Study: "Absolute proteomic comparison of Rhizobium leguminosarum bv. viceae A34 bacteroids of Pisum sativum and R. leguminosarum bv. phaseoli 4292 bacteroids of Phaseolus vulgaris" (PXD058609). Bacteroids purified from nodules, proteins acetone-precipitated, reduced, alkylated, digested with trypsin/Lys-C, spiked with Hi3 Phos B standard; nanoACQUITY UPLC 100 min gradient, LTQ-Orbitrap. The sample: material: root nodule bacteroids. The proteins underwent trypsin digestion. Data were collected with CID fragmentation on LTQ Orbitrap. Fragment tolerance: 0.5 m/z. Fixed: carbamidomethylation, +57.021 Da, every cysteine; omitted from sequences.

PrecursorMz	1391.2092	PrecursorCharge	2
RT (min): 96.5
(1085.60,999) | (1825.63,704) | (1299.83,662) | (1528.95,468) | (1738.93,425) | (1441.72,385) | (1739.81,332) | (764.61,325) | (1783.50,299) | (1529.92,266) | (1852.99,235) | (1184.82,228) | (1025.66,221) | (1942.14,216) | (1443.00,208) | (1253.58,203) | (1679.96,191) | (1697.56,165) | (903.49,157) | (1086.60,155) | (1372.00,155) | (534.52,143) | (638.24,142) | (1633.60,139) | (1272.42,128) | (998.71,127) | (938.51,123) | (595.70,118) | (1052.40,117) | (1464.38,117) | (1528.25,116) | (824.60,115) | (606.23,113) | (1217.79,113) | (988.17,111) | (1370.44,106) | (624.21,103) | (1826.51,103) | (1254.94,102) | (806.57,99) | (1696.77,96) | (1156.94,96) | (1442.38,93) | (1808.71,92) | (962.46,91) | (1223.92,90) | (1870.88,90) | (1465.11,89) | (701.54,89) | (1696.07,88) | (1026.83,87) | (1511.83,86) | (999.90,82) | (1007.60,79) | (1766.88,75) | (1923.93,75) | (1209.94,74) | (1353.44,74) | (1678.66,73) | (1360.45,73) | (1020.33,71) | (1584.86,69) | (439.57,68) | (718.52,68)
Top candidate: LGGAENVLSDSPLSAADVSSFETFIVR (90%)
Molecular formula: C122H193N31O43
Theoretical neutral mass: 2780.3869 Da
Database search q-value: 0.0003
Species: Rhizobium leguminosarum
Order taken from the database: L1-D10, P12-L13, E22-T23, F24-R27
Fragment assignments:
m/z 534.52: y4+
m/z 764.61: y6+
m/z 998.71: y8+
m/z 1085.60: y9+
m/z 1184.82: y10+
m/z 1299.83: y11+
m/z 1441.72: y13+
m/z 1528.95: y14+
m/z 1738.93: y16+
m/z 1825.63: y17+
m/z 1253.58: b13+
m/z 1696.77: b18+
m/z 1870.88: b20+
m/z 1511.83: y14-NH3+
m/z 1923.93: y18-NH3+
m/z 624.21: b7-NH3+
m/z 824.60: b9-NH3+
m/z 938.51: b10-H2O+
m/z 1025.66: b11-H2O+
m/z 1678.66: b18-H2O+
m/z 1679.96: b18-NH3+
m/z 1766.88: b19-NH3+
m/z 1852.99: b20-H2O+
m/z 999.90: y8+ isotope
m/z 1026.83: b11-H2O+ isotope
m/z 1086.60: y9+ isotope
m/z 1529.92: y14+ isotope
m/z 1739.81: y16+ isotope
m/z 1826.51: y17+ isotope